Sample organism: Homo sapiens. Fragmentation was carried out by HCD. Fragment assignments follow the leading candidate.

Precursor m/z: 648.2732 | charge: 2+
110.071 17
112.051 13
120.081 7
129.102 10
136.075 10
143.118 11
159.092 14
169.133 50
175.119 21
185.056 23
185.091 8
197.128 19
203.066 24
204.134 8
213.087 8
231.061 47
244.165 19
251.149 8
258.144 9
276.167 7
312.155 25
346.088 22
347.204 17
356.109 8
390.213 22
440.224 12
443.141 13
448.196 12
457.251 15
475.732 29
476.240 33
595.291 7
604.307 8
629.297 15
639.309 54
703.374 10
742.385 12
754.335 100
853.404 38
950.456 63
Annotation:
- 136.075: Y immonium
- 169.133: PV-CO internal
- 175.119: y1
- 185.091: DP-CO internal
- 197.128: PV internal
- 203.066: a2
- 213.087: DP internal
- 231.061: b2
- 276.167: y2
- 312.155: DPV internal
- 346.088: b3
- 347.204: y3
- 443.141: b4
- 475.732: y8²⁺
- 639.309: y5
- 754.335: y6
- 853.404: y7
- 950.456: y8
Ranked matches:
1. DDDPVDYEATR | 0.99
Modified residues: none
Elemental formula: C53H78N14O24
Calculated monoisotopic mass: 1294.5313 Da
Matched intensity: 66%
Bonds covered: 8 of 10
Species: Homo sapiens